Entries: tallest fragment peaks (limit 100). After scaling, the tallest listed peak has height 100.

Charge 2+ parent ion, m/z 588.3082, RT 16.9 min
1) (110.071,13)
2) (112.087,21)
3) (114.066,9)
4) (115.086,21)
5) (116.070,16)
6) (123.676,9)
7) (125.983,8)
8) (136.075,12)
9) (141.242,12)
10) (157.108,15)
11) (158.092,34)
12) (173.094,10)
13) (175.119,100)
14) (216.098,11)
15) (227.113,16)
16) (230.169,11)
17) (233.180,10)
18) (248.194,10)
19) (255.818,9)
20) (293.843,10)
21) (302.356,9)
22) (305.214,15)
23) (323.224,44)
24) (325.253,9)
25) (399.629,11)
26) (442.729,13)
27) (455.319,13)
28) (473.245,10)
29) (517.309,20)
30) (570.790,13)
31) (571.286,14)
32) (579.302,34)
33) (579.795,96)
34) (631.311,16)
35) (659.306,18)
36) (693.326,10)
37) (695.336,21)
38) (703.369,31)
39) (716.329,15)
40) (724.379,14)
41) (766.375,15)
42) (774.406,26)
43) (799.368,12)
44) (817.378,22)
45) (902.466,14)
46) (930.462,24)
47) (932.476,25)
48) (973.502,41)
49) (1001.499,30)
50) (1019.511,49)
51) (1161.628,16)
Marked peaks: 175.119 = y1 +R, 517.309 = y5, 703.369 = y7 +GE, 774.406 = y8 +A, 932.476 = y10 +SA, 1019.511 = y11 +S, 473.245 = b5, 659.306 = b7 +GE, 716.329 = b8 +G, 817.378 = b9 +T, 930.462 = b10 +L, 1001.499 = b11 +A, 157.108 = y1-H2O, 158.092 = y1-NH3, 227.113 = b2-NH3, 799.368 = b9-H2O, 631.311 = a7, 902.466 = a10, 973.502 = a11, 579.302 = precursor-H2O 2+, 579.795 = precursor-NH3 2+, 112.087 = R-NH3 immonium
Call: RSSAAGEGTLAR [99%]
Modified residues: none; Elemental formula: C46H82N18O18; Mass error: -3.1 ppm; Share of listed intensity explained: 63%; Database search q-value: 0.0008; Residues whose order the peaks leave open: S3-A4, G6-E7

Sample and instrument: Sample species: Homo sapiens. The protease here was trypsin. Instrument: Orbitrap Exploris 480, HCD.